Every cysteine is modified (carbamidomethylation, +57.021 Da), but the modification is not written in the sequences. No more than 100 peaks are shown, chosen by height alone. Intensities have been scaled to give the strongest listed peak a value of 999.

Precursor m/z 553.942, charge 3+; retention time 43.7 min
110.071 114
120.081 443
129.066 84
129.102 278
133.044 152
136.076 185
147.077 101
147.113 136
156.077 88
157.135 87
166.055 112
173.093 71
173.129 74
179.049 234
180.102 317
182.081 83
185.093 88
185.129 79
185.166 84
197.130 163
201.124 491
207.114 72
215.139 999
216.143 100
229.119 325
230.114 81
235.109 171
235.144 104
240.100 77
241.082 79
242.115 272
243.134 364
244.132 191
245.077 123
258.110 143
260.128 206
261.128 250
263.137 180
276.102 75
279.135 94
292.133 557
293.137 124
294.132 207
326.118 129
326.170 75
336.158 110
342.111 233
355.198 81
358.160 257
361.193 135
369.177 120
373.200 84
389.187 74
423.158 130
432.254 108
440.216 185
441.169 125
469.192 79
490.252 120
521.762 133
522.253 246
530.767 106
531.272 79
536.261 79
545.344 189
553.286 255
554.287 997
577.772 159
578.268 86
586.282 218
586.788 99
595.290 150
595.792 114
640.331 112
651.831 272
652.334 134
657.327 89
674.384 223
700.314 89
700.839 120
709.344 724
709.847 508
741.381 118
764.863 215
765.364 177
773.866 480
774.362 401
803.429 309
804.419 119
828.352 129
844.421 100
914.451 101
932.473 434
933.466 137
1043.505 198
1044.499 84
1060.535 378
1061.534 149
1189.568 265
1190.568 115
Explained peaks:
147.113 → y1
432.254 → y3
545.344 → y4
674.384 → y5
803.429 → y6
932.473 → y7
1060.535 → y8
530.767 → y8^2+
1189.568 → y9
595.290 → y9^2+
651.831 → y10^2+
709.344 → y11^2+
773.866 → y12^2+
243.134 → b2
358.160 → b3
129.102 → y1-H2O
914.451 → y7-H2O
1043.505 → y8-NH3
521.762 → y8-H2O^2+
522.253 → y8-NH3^2+
586.282 → y9-H2O^2+
700.839 → y11-NH3^2+
764.863 → y12-H2O^2+
215.139 → a2
201.124 → internal DL-CO
229.119 → internal DL
230.114 → internal EQ-CO
240.100 → internal EQ-H2O
245.077 → internal ED
258.110 → internal EQ
216.143 → a2 M+1
531.272 → y8^2+ M+1
586.788 → y9-H2O^2+ M+1
595.792 → y9^2+ M+1
652.334 → y10^2+ M+1
709.847 → y11^2+ M+1
765.364 → y12-H2O^2+ M+1
774.362 → y12^2+ M+1
1044.499 → y8-NH3 M+1
1061.534 → y8 M+1
1190.568 → y9 M+1
Possible identities:
- LEDLEQEEELREK (prob. 0.99)
Chemical formula: C69H114N18O29
Intensity explained: 52%
Bond coverage: 11 of 12
Organism: Danio rerio
Measured neutral mass: 1658.804 Da

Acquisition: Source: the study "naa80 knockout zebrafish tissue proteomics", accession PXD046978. The sample originates from Danio rerio. The sample: material: gut; genotype: wild type. Protein digestion was performed with trypsin. The mass spectrometer used was Orbitrap Exploris 480, with HCD as the fragmentation method.